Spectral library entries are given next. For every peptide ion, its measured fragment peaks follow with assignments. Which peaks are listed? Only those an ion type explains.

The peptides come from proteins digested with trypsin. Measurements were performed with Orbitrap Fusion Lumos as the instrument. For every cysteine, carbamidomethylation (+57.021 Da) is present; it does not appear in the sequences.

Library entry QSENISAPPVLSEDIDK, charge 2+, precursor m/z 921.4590
m/z:102.054 intensity:4 annotation:immonium E;
m/z:129.102 intensity:10 annotation:y(1)-H2O;
m/z:147.112 intensity:9 annotation:y(1);
m/z:198.087 intensity:7 annotation:b(2)-H2O;
m/z:199.071 intensity:4 annotation:b(2)-NH3;
m/z:201.123 intensity:3 annotation:internal IS;
m/z:216.097 intensity:7 annotation:b(2);
m/z:226.081 intensity:3 annotation:internal EN-H2O;
m/z:244.093 intensity:7 annotation:internal EN;
m/z:244.126 intensity:4 annotation:y(2)-H2O;
m/z:262.139 intensity:6 annotation:y(2);
m/z:294.181 intensity:7 annotation:internal PPV;
m/z:327.130 intensity:5 annotation:b(3)-H2O;
m/z:331.125 intensity:7 annotation:internal SEN;
m/z:407.262 intensity:7 annotation:internal PPVL;
m/z:441.170 intensity:11 annotation:b(4)-H2O;
m/z:442.157 intensity:10 annotation:b(4)-NH3;
m/z:444.209 intensity:5 annotation:internal SENI;
m/z:445.192 intensity:4 annotation:internal LSED;
m/z:459.184 intensity:4 annotation:b(4);
m/z:554.258 intensity:3 annotation:b(5)-H2O;
m/z:555.244 intensity:10 annotation:b(5)-NH3;
m/z:619.290 intensity:5 annotation:y(5);
m/z:623.343 intensity:3 annotation:internal PPVLSE;
m/z:641.290 intensity:5 annotation:b(6)-H2O;
m/z:706.325 intensity:11 annotation:y(6);
m/z:819.407 intensity:11 annotation:y(7);
m/z:1015.530 intensity:10 annotation:y(9);
m/z:1094.563 intensity:6 annotation:y(10)-H2O;
m/z:1112.579 intensity:100 annotation:y(10);
m/z:1183.607 intensity:7 annotation:y(11);
m/z:1270.645 intensity:14 annotation:y(12)
Confidence: almost certain, 99%

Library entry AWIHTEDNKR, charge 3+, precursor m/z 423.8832
m/z:110.071 intensity:41 annotation:immonium H;
m/z:159.091 intensity:11 annotation:immonium W;
m/z:175.119 intensity:20 annotation:y(1);
m/z:200.618 intensity:4 annotation:y(3)-NH3++;
m/z:209.132 intensity:12 annotation:y(3)++;
m/z:223.155 intensity:7 annotation:internal IH-CO;
m/z:230.128 intensity:28 annotation:a(2);
m/z:239.113 intensity:7 annotation:internal HT;
m/z:251.150 intensity:31 annotation:internal IH;
m/z:258.123 intensity:19 annotation:b(2);
m/z:303.214 intensity:5 annotation:y(2);
m/z:352.198 intensity:3 annotation:internal IHT;
m/z:400.228 intensity:3 annotation:y(3)-NH3;
m/z:417.256 intensity:18 annotation:y(3);
m/z:437.228 intensity:3 annotation:internal WIH;
m/z:483.181 intensity:4 annotation:internal HTED;
m/z:515.261 intensity:2 annotation:y(4)-NH3;
m/z:532.281 intensity:12 annotation:y(4);
m/z:661.325 intensity:21 annotation:y(5);
m/z:744.362 intensity:7 annotation:y(6)-H2O;
m/z:745.352 intensity:8 annotation:y(6)-NH3;
m/z:762.372 intensity:100 annotation:y(6);
m/z:881.420 intensity:69 annotation:y(7)-H2O;
m/z:882.410 intensity:2 annotation:y(7)-NH3;
m/z:899.432 intensity:88 annotation:y(7);
m/z:994.505 intensity:19 annotation:y(8)-H2O;
m/z:1012.515 intensity:14 annotation:y(8);
m/z:1181.569 intensity:11 annotation:y(9)-NH3;
m/z:1198.597 intensity:5 annotation:y(9)
Confidence: almost certain, 99%